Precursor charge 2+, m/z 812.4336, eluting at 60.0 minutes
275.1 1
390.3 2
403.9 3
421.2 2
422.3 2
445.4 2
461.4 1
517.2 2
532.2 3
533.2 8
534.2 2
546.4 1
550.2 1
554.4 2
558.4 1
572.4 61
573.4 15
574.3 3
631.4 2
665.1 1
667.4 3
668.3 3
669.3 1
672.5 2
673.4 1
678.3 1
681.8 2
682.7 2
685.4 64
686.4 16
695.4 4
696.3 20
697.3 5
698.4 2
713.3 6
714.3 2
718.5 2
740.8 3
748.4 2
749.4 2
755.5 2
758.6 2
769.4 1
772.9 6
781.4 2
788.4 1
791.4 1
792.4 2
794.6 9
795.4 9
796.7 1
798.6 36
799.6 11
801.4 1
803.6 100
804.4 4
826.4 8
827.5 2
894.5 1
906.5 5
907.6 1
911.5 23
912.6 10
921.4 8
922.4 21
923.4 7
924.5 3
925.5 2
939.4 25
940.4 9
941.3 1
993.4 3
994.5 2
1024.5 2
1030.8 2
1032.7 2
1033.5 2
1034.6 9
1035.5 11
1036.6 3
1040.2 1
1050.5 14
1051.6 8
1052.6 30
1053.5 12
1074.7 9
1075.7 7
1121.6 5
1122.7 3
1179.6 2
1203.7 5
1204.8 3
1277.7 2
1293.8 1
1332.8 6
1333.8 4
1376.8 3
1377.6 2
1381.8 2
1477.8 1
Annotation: 532.2 b4-H2O | 533.2 b4-NH3 | 534.2 b4-NH3 M+1 | 572.4 y5 | 573.4 y5 M+1 | 667.4 y6-H2O | 668.3 y6-NH3 | 669.3 y6-NH3 M+1 | 685.4 y6 | 686.4 y6 M+1 | 695.4 b5-H2O | 696.3 b5-NH3 | 697.3 b5-NH3 M+1 | 713.3 b5 | 714.3 b5 M+1 | 798.6 y7 | 799.6 y7 M+1 | 803.6 prec-H2O^2 | 826.4 b6 | 827.5 b6 M+1 | 911.5 y8 | 912.6 y8 M+1 | 921.4 b7-H2O | 922.4 b7-NH3 | 923.4 b7-NH3 M+1 | 939.4 b7 | 940.4 b7 M+1 | 1024.5 a8 | 1034.6 b8-H2O | 1035.5 b8-NH3 | 1036.6 b8-NH3 M+1 | 1052.6 b8 | 1053.5 b8 M+1 | 1074.7 y9 | 1075.7 y9 M+1 | 1121.6 a9 | 1203.7 y10 | 1204.8 y10 M+1 | 1277.7 b10 | 1332.8 y11 | 1333.8 y11 M+1 | 1376.8 b11 | 1377.6 b11 M+1
Candidate sequences:
1. QYEEYLILPQVTK, 99%
Modifications: none; Calculated mass: 1622.8556 Da; Matched intensity: 80%; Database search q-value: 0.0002; Observed mass: 1622.853 Da

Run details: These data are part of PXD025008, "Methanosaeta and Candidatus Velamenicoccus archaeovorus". Sample conditions: run type: fraction series; organism: Methanosaeta and Candidatus Velamenicoccus archaeovorus (enrichment culture); material: cells; medium: methanogenic medium with limonene as carbon source; extract: 10 000 S pellet (10kS cells); fraction: gel slice 01. The peptides result from digestion with trypsin. Tandem mass spectra were obtained on LTQ Orbitrap Velos by means of CID fragmentation. Fragment m/z values are accurate only to about 0.5.